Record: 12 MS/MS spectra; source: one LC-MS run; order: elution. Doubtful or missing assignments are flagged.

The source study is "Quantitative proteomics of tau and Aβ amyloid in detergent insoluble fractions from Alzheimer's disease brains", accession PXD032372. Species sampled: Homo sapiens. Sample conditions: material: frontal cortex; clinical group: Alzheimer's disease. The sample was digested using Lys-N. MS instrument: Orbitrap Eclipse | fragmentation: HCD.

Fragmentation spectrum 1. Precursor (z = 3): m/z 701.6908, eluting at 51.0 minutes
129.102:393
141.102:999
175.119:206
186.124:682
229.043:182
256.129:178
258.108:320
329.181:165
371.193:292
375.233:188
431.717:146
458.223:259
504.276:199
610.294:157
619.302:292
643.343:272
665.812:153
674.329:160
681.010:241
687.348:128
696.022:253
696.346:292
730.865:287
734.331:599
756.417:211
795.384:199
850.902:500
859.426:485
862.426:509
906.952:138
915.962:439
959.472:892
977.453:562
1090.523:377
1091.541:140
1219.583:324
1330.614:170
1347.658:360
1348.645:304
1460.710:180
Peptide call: (cam)-KSIQEIQELDKDDESLR
Chance of being right: 60%
Also possible: K(cam)SIQEIQELDKDDESLR (30%)
Marked peaks for the leading candidate: 959.472 = y16²⁺, 186.124 = b1, 734.331 = y6, 977.453 = y8, 862.426 = y7, 850.902 = y14-NH3²⁺, 859.426 = y14²⁺, 915.962 = y15²⁺, 1090.523 = y9, 1347.658 = y11, 1219.583 = y10, 258.108 = int(QE), 371.193 = int(IQE), 619.302 = y5, 730.865 = y12²⁺, 643.343 = b5, 458.223 = int(SIQE), 696.022 = precursor-NH3³⁺, 756.417 = b6, 175.119 = y1, 795.384 = y13²⁺, 504.276 = y4, 375.233 = y3, 1460.710 = y12, 256.129 = b2-NH3, 1330.614 = y11-NH3, 329.181 = int(SIQ), 674.329 = y11²⁺, 610.294 = y10²⁺, 665.812 = y11-NH3²⁺, 431.717 = y7²⁺, 906.952 = y15-H2O²⁺

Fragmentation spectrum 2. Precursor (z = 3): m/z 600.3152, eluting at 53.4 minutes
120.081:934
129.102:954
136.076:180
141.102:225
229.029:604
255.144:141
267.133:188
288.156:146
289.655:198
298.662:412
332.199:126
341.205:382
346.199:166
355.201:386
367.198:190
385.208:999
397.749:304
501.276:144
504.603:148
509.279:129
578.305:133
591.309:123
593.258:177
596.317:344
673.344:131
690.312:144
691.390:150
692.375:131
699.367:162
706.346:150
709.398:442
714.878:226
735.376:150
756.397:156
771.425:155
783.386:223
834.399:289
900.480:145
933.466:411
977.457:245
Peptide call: KSVH(cam)SLISDFKDPPTA
Chance of being right: 30%
Also possible: (cam)-KSVHSLISDFKDPPTA (5%)
Marked peaks for the leading candidate: 385.208 = y4, 120.081 = F immonium, 709.398 = b6, 298.662 = b5²⁺, 355.201 = b6²⁺, 596.317 = b5, 977.457 = y9, 289.655 = b5-H2O²⁺, 367.198 = y4-H2O, 346.199 = b6-H2O²⁺, 699.367 = b12-NH3²⁺, 756.397 = b13²⁺, 691.390 = b6-H2O, 288.156 = y3, 255.144 = b4²⁺, 578.305 = b5-H2O, 692.375 = b6-NH3, 509.279 = b4

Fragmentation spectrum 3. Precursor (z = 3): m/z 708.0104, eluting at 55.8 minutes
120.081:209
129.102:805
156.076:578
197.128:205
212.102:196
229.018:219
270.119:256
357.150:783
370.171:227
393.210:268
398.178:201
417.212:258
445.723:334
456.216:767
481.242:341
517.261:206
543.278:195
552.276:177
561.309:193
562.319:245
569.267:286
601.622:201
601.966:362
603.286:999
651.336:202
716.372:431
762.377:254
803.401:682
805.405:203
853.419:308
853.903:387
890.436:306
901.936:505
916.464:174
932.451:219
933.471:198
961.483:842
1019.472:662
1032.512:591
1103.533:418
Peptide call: KYTPSGQAGAAASESLFVSNH
Chance of being right: 99%
Also possible: none
Calculated monoisotopic mass: 2121.0127 Da
Matched intensity: 67%
Cleavage: one end was not made by the enzyme
Residues the ladder does not order: K1-T3, P4-Q7
Marked peaks: 603.286 = y5, 961.483 = b10, 357.150 = y3, 456.216 = y4, 803.401 = y7, 1019.472 = y9, 1032.512 = b11, 156.076 = y1, 716.372 = y6, 1103.533 = b12, 481.242 = b10²⁺, 445.723 = b9²⁺, 890.436 = b9, 393.210 = b3, 417.212 = b8²⁺, 270.119 = y2, 762.377 = b7, 370.171 = int(PSGQ), 932.451 = y8, 120.081 = F immonium, 933.471 = a10, 543.278 = b12-H2O²⁺, 552.276 = b12²⁺

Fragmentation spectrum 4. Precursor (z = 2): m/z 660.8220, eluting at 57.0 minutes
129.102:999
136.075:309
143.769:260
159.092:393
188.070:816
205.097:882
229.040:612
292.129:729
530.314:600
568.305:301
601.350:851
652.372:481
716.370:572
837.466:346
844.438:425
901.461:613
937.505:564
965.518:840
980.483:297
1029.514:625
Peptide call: RM(ox)LLADQGQSW
Chance of being right: 99%
Also possible: none
Calculated monoisotopic mass: 1319.6292 Da
Matched intensity: 57%
Cleavage: one end was not made by the enzyme
Residues the ladder does not order: R1-L4
Marked peaks: 205.097 = y1, 601.350 = b5, 965.518 = b9-CH4SO, 292.129 = y2, 1029.514 = b9, 901.461 = b8, 530.314 = b4, 716.370 = b6, 844.438 = b7, 159.092 = W immonium

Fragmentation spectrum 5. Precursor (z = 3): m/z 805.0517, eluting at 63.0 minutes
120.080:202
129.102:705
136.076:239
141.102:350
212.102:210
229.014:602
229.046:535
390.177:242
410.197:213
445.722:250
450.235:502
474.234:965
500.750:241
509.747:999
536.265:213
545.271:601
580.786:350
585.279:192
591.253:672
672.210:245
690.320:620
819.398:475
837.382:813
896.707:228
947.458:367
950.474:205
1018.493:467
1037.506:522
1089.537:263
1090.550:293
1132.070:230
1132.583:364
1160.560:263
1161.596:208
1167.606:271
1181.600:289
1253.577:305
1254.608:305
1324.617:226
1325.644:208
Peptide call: GKYTPSGQAGAAASESLFVSNHAY
Chance of being right: 85%
Also possible: none
Calculated monoisotopic mass: 2412.1346 Da
Matched intensity: 65%
Residues the ladder does not order: G1-T4, P5-Q8, S14-E15, S20-N21, H22-Y24
Marked peaks: 509.747 = b11²⁺, 474.234 = b10²⁺, 837.382 = y7, 591.253 = y5, 690.320 = y6, 545.271 = b12²⁺, 1037.506 = y9, 450.235 = b4, 819.398 = b8, 1018.493 = b11, 947.458 = b10, 580.786 = b13²⁺, 1253.577 = y11, 1089.537 = b12, 1160.560 = b13, 445.722 = b9²⁺, 390.177 = y3, 500.750 = b11-H2O²⁺, 136.076 = Y immonium, 1324.617 = y12, 536.265 = b12-H2O²⁺, 950.474 = y8, 120.080 = F immonium

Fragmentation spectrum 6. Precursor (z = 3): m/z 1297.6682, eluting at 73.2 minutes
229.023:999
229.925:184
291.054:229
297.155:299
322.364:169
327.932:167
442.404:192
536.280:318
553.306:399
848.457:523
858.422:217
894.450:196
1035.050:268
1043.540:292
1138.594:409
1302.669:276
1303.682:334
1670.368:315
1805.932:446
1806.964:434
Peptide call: KQPQAPPTPQQTPSTQAQGLPAQAQATPQHQQQLFL isolated at M+1
Chance of being right: 55%
Also possible: none
Marked peaks: 848.457 = b8, 1805.932 = y16, 1138.594 = y9, 553.306 = b5, 1303.682 = b12 iso1, 536.280 = b5-NH3, 297.155 = int(PQA), 1043.540 = y19-H2O²⁺, 1302.669 = b12, 894.450 = y16-H2O²⁺

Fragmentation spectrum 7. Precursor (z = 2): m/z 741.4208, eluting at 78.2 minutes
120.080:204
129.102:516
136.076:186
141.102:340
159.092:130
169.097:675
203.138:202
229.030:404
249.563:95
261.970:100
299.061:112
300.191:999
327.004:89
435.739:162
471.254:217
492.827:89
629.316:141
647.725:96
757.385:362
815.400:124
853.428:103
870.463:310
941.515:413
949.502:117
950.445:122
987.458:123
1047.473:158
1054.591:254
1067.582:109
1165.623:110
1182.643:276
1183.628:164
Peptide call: KGD(cam)VTAQIALQPAL
Chance of being right: 60%
Also possible: (cam)-KGDVTAQIALQPAL (5%)
Marked peaks for the leading candidate: 300.191 = y3, 169.097 = b2-NH3, 941.515 = b9, 757.385 = b7, 870.463 = b8, 1182.643 = b11, 1054.591 = b10, 471.254 = b9²⁺, 203.138 = y2, 435.739 = b8²⁺, 629.316 = b6, 1165.623 = b11-NH3, 853.428 = b8-NH3

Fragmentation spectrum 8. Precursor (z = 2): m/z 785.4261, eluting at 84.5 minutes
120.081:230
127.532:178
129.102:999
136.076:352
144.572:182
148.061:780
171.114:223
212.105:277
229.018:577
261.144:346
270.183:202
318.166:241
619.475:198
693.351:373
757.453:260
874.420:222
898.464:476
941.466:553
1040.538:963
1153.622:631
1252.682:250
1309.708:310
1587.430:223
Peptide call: KLNQNLN(deam)DVLVGLE
Chance of being right: 30%
Also possible: KLN(deam)QNLNDVLVGLE (30%); KLNQN(deam)LNDVLVGLE (20%); KLNQ(deam)NLNDVLVGLE (10%)
Marked peaks for the leading candidate: 1040.538 = b9, 148.061 = y1, 1153.622 = b10, 941.466 = b8, 261.144 = y2, 1309.708 = b12, 1252.682 = b11, 318.166 = y3, 171.114 = int(GL), 270.183 = int(LVG)

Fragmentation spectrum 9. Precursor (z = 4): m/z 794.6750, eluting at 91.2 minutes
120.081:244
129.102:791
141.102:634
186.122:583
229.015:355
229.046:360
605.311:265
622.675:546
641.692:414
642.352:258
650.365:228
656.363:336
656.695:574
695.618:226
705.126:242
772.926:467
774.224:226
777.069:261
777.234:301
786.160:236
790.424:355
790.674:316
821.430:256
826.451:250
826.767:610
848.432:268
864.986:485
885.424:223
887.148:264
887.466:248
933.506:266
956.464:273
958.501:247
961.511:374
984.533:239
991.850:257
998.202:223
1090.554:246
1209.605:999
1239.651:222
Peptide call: KNSPLVSRLTLYD(cam)IAHTPGVAADLSHIET
Chance of being right: 10%
Also possible: K(cam)NSPLVSRLTLYDIAHTPGVAADLSHIET (10%); (cam)-KNSPLVSRLTLYDIAHTPGVAADLSHIET (5%)
Marked peaks for the leading candidate: 1209.605 = y12, 656.695 = b17³⁺ iso1, 622.675 = b16³⁺, 864.986 = b15²⁺, 772.926 = b13²⁺, 790.424 = precursor-NH3⁴⁺, 656.363 = b17³⁺, 790.674 = precursor-NH3⁴⁺ iso1, 956.464 = y9, 933.506 = b16²⁺, 605.311 = y12²⁺, 826.451 = b23³⁺, 885.424 = y8

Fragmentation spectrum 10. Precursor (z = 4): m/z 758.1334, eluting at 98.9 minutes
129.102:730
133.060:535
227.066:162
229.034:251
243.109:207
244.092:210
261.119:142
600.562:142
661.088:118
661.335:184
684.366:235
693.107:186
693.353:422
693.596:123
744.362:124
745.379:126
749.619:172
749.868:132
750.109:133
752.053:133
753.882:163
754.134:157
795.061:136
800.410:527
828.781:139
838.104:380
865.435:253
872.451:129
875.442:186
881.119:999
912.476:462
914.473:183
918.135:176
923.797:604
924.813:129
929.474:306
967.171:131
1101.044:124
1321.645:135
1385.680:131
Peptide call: KAQLQDLN(deam)DRFASFIERVHELEQQN
Chance of being right: 60%
Also possible: KAQLQDLNDRFASFIERVHELEQQN isolated at M+1 (15%); KAQLQDLNDRFASFIERVHELEQ(deam)QN (10%)
Marked peaks for the leading candidate: 881.119 = b22³⁺, 923.797 = b23³⁺, 133.060 = y1, 800.410 = b20³⁺, 912.476 = b8, 838.104 = b21³⁺, 684.366 = b6, 244.092 = y2-NH3, 243.109 = y2-H2O, 753.882 = precursor-NH3⁴⁺, 754.134 = precursor-NH3⁴⁺ iso1, 261.119 = y2

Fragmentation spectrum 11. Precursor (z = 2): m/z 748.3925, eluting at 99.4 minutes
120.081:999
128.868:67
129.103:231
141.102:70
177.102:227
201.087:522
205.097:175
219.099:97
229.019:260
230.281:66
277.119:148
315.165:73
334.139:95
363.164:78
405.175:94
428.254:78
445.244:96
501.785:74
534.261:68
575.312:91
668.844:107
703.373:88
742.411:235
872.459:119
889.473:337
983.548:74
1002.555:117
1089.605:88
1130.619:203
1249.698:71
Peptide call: KE(cam)IVTNFLAGFEA
Chance of being right: 55%
Also possible: (cam)-KEIVTNFLAGFEA (15%)
Marked peaks for the leading candidate: 120.081 = F immonium, 201.087 = y2-H2O, 889.473 = b7, 742.411 = b6, 177.102 = int(GF-CO), 1130.619 = b10, 205.097 = int(GF), 277.119 = int(FE), 872.459 = b7-NH3, 1002.555 = b8, 219.099 = y2, 445.244 = b7²⁺, 334.139 = int(GFE), 405.175 = y4-H2O, 363.164 = int(TNF), 428.254 = b3, 501.785 = b8²⁺, 315.165 = b2

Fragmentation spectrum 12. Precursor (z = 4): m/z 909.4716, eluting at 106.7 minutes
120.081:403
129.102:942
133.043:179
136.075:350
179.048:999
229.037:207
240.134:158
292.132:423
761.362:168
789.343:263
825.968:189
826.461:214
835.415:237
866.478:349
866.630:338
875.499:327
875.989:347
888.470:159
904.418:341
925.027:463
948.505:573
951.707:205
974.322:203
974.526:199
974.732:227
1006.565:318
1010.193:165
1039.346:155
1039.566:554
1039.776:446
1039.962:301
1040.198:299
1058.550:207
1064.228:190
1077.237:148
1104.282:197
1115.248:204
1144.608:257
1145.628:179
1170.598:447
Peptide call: KEIVDSYLPVILDIIKGEM(ox)SRPGEVC(cam)SALNLC(cam)
Chance of being right: 55%
Also possible: none
Marked peaks: 179.048 = y1, 948.505 = b8, 292.132 = y2, 136.075 = Y immonium, 1144.608 = b10, 835.415 = b7, 1115.248 = b30³⁺, 133.043 = C(cam) immonium, 240.134 = b2-H2O, 1077.237 = b29³⁺